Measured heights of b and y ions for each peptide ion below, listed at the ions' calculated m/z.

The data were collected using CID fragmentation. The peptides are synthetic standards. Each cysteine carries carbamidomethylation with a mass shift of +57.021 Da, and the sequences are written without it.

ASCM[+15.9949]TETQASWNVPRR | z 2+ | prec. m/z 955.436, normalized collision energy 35
319.107 1 b_3
331.220 1 y_2
428.273 6 y_3
466.142 1 b_4
493.270 1 y_8²⁺
527.341 3 y_4
557.299 5 y_9²⁺
607.823 26 y_10²⁺
641.384 5 y_5
672.344 9 y_11²⁺
696.233 4 b_6
722.868 9 y_12²⁺
796.386 7 y_13²⁺
797.280 4 b_7
827.464 19 y_6
868.380 5 b_15²⁺
876.401 9 y_14²⁺
914.495 100 y_7
925.339 24 b_8
985.533 4 y_8
996.376 3 b_9
1083.408 2 b_10
1113.591 1 y_9
1214.639 7 y_10
1269.487 3 b_11
1343.682 1 y_11
1383.530 4 b_12
1482.599 3 b_13
1579.652 1 b_14
1591.765 1 y_13
1735.753 9 b_15

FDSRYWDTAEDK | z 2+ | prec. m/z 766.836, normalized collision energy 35
262.140 4 y_2
263.103 1 b_2
350.135 1 b_3
391.182 1 y_3
428.193 1 b_6²⁺
462.219 1 y_4
506.236 1 b_4
514.222 1 y_8²⁺
536.230 1 b_8²⁺
563.267 20 y_5
571.749 1 b_9²⁺
592.273 1 y_9²⁺
635.789 100 y_10²⁺
636.270 100 b_10²⁺
669.299 1 b_5
678.294 2 y_6
693.784 1 b_11²⁺
855.378 3 b_6
864.373 1 y_7
970.405 22 b_7
1027.437 2 y_8
1071.453 2 b_8
1142.490 4 b_9
1183.538 1 y_9
1270.570 1 y_10
1271.533 9 b_10
1385.597 1 y_11
1386.560 5 b_11

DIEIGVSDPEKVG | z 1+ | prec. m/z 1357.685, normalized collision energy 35
432.245 1 y_4
471.245 1 b_4
528.266 3 b_5
529.298 47 y_5
627.335 9 b_6
644.325 3 y_6
714.367 3 b_7
731.357 8 y_7
829.394 5 b_8
830.425 4 y_8
887.447 16 y_9
926.447 1 b_9
1000.531 21 y_10
1055.489 6 b_10
1129.573 9 y_11
1183.584 7 b_11
1242.658 31 y_12
1282.652 100 b_12

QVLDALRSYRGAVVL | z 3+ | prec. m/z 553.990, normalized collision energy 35
228.134 3 b_2
231.170 6 y_2
330.239 1 y_3
341.218 1 b_3
389.235 1 y_7²⁺
398.737 1 b_7²⁺
401.276 1 y_4
442.253 1 b_8²⁺
456.245 1 b_4
458.297 1 y_5
510.801 34 y_9²⁺
523.785 1 b_9²⁺
567.343 3 y_10²⁺
601.836 1 b_10²⁺
602.862 100 y_11²⁺
614.398 1 y_6
630.346 1 b_11²⁺
640.366 1 b_6
660.375 14 y_12²⁺
665.865 1 b_12²⁺
716.917 93 y_13²⁺
764.933 59 b_14²⁺
777.462 1 y_7
796.468 1 b_7
864.494 3 y_8
883.500 1 b_8
1020.595 1 y_9
1046.563 1 b_9

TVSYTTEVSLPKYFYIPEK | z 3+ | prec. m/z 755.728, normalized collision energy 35
243.650 1 y_4²⁺
276.155 1 y_2
288.155 1 b_3
325.181 1 y_5²⁺
373.208 1 y_3
451.219 1 b_4
480.247 1 y_7²⁺
486.292 1 y_4
544.295 1 y_8²⁺
552.266 1 b_5
592.821 3 y_9²⁺
649.356 2 y_5
649.363 2 y_10²⁺
653.314 1 b_6
692.879 2 y_11²⁺
735.380 2 b_13²⁺
742.413 2 y_12²⁺
796.424 1 y_6
808.914 1 b_14²⁺
857.459 3 y_14²⁺
881.425 1 b_8
890.446 1 b_15²⁺
907.982 7 y_15²⁺
946.988 1 b_16²⁺
959.487 1 y_7
968.457 1 b_9
989.514 6 y_16²⁺
1033.030 100 y_17²⁺
1060.035 1 b_18²⁺
1081.541 1 b_10
1087.582 1 y_8
1178.594 1 b_11
1184.635 1 y_9
1306.689 1 b_12
1384.751 1 y_11

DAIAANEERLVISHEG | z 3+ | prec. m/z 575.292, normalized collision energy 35
187.071 7 b_2
205.082 1 y_2
215.090 1 y_4²⁺
300.155 17 b_3
321.166 1 y_6²⁺
342.141 5 y_3
371.193 8 b_4
429.173 15 y_4
442.230 5 b_5
455.759 4 y_8²⁺
485.733 17 b_9²⁺
520.280 8 y_9²⁺
542.257 69 y_5
542.275 69 b_10²⁺
556.273 5 b_6
584.801 4 y_10²⁺
591.809 50 b_11²⁺
641.325 20 y_6
641.823 20 y_11²⁺
648.351 17 b_12²⁺
677.341 50 y_12²⁺
685.315 3 b_7
691.867 12 b_13²⁺
712.860 100 y_13²⁺
754.409 4 y_7
760.397 17 b_14²⁺
769.402 54 y_14²⁺
804.921 1 y_15²⁺
814.358 1 b_8
824.918 7 b_15²⁺
910.510 1 y_8
970.459 4 b_9
1039.553 1 y_9
1083.543 8 b_10
1168.596 1 y_10
1182.611 1 b_11
1282.639 1 y_11
1382.727 1 b_13

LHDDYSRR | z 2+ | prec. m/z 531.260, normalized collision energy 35
175.119 34 y_1
241.106 2 b_4²⁺
251.150 69 b_2
291.161 24 y_4²⁺
322.637 9 b_5²⁺
331.220 11 y_2
348.675 90 y_5²⁺
366.153 66 b_6²⁺
366.177 66 b_3
406.188 41 y_6²⁺
418.252 8 y_3
444.204 14 b_7²⁺
474.718 60 y_7²⁺
481.204 99 b_4
581.315 100 y_4
644.267 8 b_5
696.342 65 y_5
731.299 3 b_6
811.369 23 y_6
887.401 41 b_7
948.428 2 y_7

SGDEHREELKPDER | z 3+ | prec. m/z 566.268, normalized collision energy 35
175.119 4 y_1
210.098 1 y_3²⁺
258.624 1 y_4²⁺
260.088 1 b_3
304.162 52 y_2
322.672 2 y_5²⁺
341.649 2 b_6²⁺
379.214 3 y_6²⁺
389.130 1 b_4
406.170 1 b_7²⁺
419.188 1 y_3
443.735 1 y_7²⁺
470.691 6 b_8²⁺
508.256 1 y_8²⁺
516.241 20 y_4
526.189 2 b_5
527.233 6 b_9²⁺
586.307 2 y_9²⁺
591.281 11 b_10²⁺
639.807 1 b_11²⁺
644.336 2 y_5
654.836 6 y_10²⁺
682.290 1 b_6
697.321 100 b_12²⁺
719.358 1 y_11²⁺
757.420 2 y_6
761.842 5 b_13²⁺
776.871 2 y_12²⁺
805.382 1 y_13²⁺
811.333 2 b_7
886.463 1 y_7
940.375 7 b_8
1015.505 1 y_8
1053.460 7 b_9
1181.555 1 b_10
1308.666 1 y_10

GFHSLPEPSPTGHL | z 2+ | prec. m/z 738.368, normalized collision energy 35
269.161 1 y_2
326.182 1 y_3
342.156 5 b_3
354.687 1 y_7²⁺
419.209 1 y_8²⁺
427.230 1 y_4
429.188 6 b_4
467.735 1 y_9²⁺
524.277 42 y_10²⁺
524.283 42 y_5
525.256 6 b_10²⁺
542.272 26 b_5
567.793 1 y_11²⁺
604.291 1 b_12²⁺
611.315 1 y_6
636.323 18 y_12²⁺
639.325 1 b_6
672.820 11 b_13²⁺
708.367 18 y_7
768.367 7 b_7
837.410 1 y_8
865.420 1 b_8
934.463 100 y_9
952.452 3 b_9
1047.547 9 y_10
1049.505 1 b_10
1134.579 11 y_11
1150.553 1 b_11
1207.574 1 b_12
1271.638 1 y_12
1418.706 1 y_13

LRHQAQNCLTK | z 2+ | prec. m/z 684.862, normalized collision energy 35
248.160 33 y_2
361.245 27 y_3
382.192 18 y_6²⁺
407.251 7 b_3
504.743 66 b_8²⁺
521.275 38 y_4
535.310 57 b_4
561.285 40 b_9²⁺
606.347 90 b_5
611.809 86 b_10²⁺
628.320 100 y_10²⁺
734.406 33 b_6
834.414 24 y_7
848.449 31 b_7
962.472 15 y_8
1008.479 20 b_8
1099.531 73 y_9
1121.563 74 b_9
1222.611 45 b_10

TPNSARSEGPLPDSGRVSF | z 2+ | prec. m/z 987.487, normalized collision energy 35
313.151 1 b_3
352.187 1 y_3
400.183 1 b_4
471.220 1 b_5
489.256 1 y_9²⁺
508.288 1 y_4
565.309 2 y_5
566.293 1 y_11²⁺
604.307 1 b_12²⁺
627.321 2 b_6
652.341 100 y_6
661.820 1 b_13²⁺
674.331 1 y_13²⁺
705.336 1 b_14²⁺
714.353 1 b_7
733.847 1 b_15²⁺
752.381 2 y_14²⁺
767.368 1 y_7
787.900 3 y_15²⁺
811.898 7 b_16²⁺
831.416 6 y_16²⁺
843.396 25 b_8
861.432 2 b_17²⁺
864.421 11 y_8
888.437 15 y_17²⁺
900.417 2 b_9
904.948 7 b_18²⁺
936.964 5 y_18²⁺
977.505 1 y_9
997.470 1 b_10
1074.558 3 y_10
1110.554 9 b_11
1131.579 36 y_11
1207.607 1 b_12
1260.622 3 y_12
1322.634 74 b_13
1347.654 7 y_13
1409.666 1 b_14
1466.687 1 b_15
1503.755 1 y_14
1574.792 1 y_15
1661.824 1 y_16

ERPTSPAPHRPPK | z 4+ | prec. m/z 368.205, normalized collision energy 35
147.113 1 y_1
166.445 1 y_4³⁺
171.113 1 y_3²⁺
212.131 1 y_5³⁺
242.629 1 b_4²⁺
244.166 1 y_2
244.482 1 y_6³⁺
268.161 33 y_7³⁺
286.145 4 b_5²⁺
286.151 4 b_2
300.512 46 y_8³⁺
317.693 2 y_5²⁺
329.523 2 y_9³⁺
334.672 1 b_6²⁺
341.218 1 y_3
395.556 1 y_11³⁺
401.738 3 y_7²⁺
409.551 1 b_11³⁺
418.717 1 b_8²⁺
441.902 1 b_12³⁺
447.590 1 y_12³⁺
450.264 100 y_8²⁺
484.251 1 b_4
487.246 1 b_9²⁺
493.780 4 y_9²⁺
497.319 1 y_4
544.304 1 y_10²⁺
565.297 1 b_10²⁺
571.283 3 b_5
613.823 1 b_11²⁺
634.378 1 y_5
731.431 1 y_6
739.373 1 b_7

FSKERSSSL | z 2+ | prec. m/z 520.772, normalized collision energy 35
219.134 8 y_2
235.108 10 b_2
306.166 1 y_3
324.677 1 b_5²⁺
363.203 3 b_3
368.193 2 b_6²⁺
393.198 2 y_4
403.722 100 y_7²⁺
411.709 19 b_7²⁺
447.238 61 y_8²⁺
455.225 32 b_8²⁺
492.245 16 b_4
549.299 25 y_5
648.346 8 b_5
678.342 63 y_6
735.378 4 b_6
806.437 39 y_7
822.410 6 b_7
893.469 12 y_8
909.442 3 b_8

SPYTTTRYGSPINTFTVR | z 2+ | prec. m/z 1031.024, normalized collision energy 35
348.155 5 b_3
375.235 5 y_3
449.203 6 b_4
514.246 4 b_9²⁺
522.303 9 y_4
546.296 2 y_10²⁺
550.251 3 b_5
606.288 5 b_11²⁺
623.351 15 y_5
627.828 1 y_11²⁺
651.298 2 b_6
705.878 5 y_12²⁺
719.852 3 b_13²⁺
737.394 16 y_6
756.402 14 y_13²⁺
770.376 4 b_14²⁺
807.400 39 b_7
850.478 5 y_7
857.450 15 y_15²⁺
894.434 4 b_16²⁺
938.981 21 y_16²⁺
943.968 3 b_17²⁺
947.531 61 y_8
970.463 15 b_8
987.508 23 y_17²⁺
1034.563 4 y_9
1091.584 75 y_10
1114.516 40 b_10
1211.569 3 b_11
1254.648 100 y_11
1324.653 23 b_12
1410.749 4 y_12
1438.696 16 b_13
1511.797 9 y_13
1539.744 9 b_14
1612.844 1 y_14
1686.812 8 b_15
1787.860 7 b_16
1886.928 26 b_17